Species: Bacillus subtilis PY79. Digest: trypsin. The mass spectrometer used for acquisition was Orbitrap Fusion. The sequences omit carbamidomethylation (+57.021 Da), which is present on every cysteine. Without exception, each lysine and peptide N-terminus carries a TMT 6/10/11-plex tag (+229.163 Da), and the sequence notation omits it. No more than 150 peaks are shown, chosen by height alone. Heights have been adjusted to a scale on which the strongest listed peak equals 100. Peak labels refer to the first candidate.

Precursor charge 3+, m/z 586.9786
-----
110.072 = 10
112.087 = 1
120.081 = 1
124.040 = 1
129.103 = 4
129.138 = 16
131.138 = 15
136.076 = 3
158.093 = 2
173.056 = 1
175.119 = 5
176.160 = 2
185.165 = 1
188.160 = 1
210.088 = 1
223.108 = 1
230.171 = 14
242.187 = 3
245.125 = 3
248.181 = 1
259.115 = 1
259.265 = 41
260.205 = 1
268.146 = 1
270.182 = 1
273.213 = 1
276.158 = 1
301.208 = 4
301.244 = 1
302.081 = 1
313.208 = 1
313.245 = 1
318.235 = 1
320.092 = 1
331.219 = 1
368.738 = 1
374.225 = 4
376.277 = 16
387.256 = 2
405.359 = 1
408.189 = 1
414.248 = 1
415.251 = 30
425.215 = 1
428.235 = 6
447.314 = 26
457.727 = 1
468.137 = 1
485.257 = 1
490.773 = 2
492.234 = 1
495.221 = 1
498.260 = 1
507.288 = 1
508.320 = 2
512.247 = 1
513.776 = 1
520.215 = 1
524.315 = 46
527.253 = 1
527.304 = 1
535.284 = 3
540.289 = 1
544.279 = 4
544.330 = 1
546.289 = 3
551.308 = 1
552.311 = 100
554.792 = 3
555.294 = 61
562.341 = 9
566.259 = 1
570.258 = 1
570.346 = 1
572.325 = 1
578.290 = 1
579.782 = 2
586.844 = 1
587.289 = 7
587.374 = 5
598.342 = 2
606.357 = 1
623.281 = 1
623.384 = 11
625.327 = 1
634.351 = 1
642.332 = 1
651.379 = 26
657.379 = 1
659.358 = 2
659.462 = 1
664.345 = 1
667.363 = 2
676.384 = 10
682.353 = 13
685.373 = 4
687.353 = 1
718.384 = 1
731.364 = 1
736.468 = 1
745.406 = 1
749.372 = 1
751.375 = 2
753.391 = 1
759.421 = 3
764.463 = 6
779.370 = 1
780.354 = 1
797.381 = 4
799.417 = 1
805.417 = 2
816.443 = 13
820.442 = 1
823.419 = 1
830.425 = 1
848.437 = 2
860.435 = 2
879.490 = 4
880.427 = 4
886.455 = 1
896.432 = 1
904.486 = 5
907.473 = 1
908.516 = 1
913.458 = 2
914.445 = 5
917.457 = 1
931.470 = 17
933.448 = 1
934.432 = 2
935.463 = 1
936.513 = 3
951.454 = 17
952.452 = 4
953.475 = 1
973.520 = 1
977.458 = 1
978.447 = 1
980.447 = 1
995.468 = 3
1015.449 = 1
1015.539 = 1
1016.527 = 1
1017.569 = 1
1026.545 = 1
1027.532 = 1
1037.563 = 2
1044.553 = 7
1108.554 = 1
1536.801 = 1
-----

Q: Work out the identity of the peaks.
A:
y1	376.277
y2	447.314
y3	562.341
y4	676.384
y5	823.419
y7	995.468
y8	1108.554
b1	301.208
b2	415.251
b3	552.311
b4	651.379
b5	764.463
b6	879.490
b7	936.513
y3-H2O	544.330
y4-NH3	659.358
y5-CH4SO	759.421
y5-H2O	805.417
y6-CH4SO	816.443
y7-CH4SO	931.470
y7-H2O	977.458
y7-NH3	978.447
y8-CH4SO	1044.553
b3-NH3	535.284
b3-NH3++	268.146
b4-NH3	634.351
b5-NH3++	374.225
a1	273.213
a2	387.256
a3	524.315
a4	623.384
a5	736.468
a7	908.516
int N[+0.9840]G	173.056
int N[+0.9840]GM[+15.9949]	320.092
immonium H	110.072
whole tag	230.171
reporter ion	129.138
reporter ion	131.138

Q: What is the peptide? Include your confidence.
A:
1. ANHVIN[+0.9840]GM[+15.9949]NDAK - firm, 99%

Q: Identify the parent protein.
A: Small, acid-soluble spore protein O (sspO, P71031), residues 6 to 17.